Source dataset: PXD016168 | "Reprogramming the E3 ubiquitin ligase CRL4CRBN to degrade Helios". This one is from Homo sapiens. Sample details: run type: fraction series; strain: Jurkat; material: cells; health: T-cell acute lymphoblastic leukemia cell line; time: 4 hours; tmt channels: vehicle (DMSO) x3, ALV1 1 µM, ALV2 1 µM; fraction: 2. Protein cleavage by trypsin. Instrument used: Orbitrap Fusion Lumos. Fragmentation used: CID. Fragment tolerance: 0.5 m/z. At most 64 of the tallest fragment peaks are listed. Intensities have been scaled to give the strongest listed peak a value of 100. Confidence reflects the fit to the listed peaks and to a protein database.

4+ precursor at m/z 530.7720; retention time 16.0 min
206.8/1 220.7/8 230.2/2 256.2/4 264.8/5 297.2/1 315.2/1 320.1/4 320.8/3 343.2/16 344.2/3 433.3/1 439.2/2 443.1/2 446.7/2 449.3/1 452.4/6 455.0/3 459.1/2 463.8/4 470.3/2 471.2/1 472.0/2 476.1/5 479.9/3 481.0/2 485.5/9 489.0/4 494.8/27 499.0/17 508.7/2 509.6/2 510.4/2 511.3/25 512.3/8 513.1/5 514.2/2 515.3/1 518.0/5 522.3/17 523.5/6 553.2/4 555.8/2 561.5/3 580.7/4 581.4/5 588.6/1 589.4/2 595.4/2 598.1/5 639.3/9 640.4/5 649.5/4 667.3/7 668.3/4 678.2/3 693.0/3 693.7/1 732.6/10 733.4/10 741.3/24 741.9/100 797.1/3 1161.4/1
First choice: (+229.16)-LPAQPSHPHC(+57.02)VNNTYR
P(correct): 99%
Modifications: a TMT 6/10/11-plex tag on the N-terminus and carbamidomethylation on C10
Monoisotopic mass: 2119.0584 Da
Mass error: +0.2 ppm
Explained intensity: 38%
Cleavages seen: 8 of 15
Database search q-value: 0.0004
Source protein: Kelch-like protein 22 (KLHL22, Q53GT1)
Protein's organism: Homo sapiens
Explained peaks:
206.8/1 [?] 220.7/8 [?] 230.2/2 [?] 256.2/4 [?] 264.8/5 [?] 297.2/1 [?] 315.2/1 [?] 320.1/4 [?] 320.8/3 [?] 343.2/16 [b1] 344.2/3 [?] 433.3/1 [?] 439.2/2 [?] 443.1/2 [?] 446.7/2 [?] 449.3/1 [?] 452.4/6 [?] 455.0/3 [?] 459.1/2 [?] 463.8/4 [y7^2] 470.3/2 [?] 471.2/1 [?] 472.0/2 [?] 476.1/5 [?] 479.9/3 [?] 481.0/2 [?] 485.5/9 [b11^3] 489.0/4 [?] 494.8/27 [y12^3] 499.0/17 [?] 508.7/2 [?] 509.6/2 [?] 510.4/2 [?] 511.3/25 [b3] 512.3/8 [b3+i] 513.1/5 [?] 514.2/2 [?] 515.3/1 [?] 518.0/5 [?] 522.3/17 [?] 523.5/6 [?] 553.2/4 [y4] 555.8/2 [?] 561.5/3 [?] 580.7/4 [y9^2] 581.4/5 [?] 588.6/1 [?] 589.4/2 [?] 595.4/2 [?] 598.1/5 [b9^2] 639.3/9 [b4] 640.4/5 [b4+i] 649.5/4 [?] 667.3/7 [y5] 668.3/4 [y5+i] 678.2/3 [?] 693.0/3 [y11^2] 693.7/1 [?] 732.6/10 [y12-18^2 or y12-17^2] 733.4/10 [?] 741.3/24 [y12^2] 741.9/100 [?] 797.1/3 [?] 1161.4/1 [?]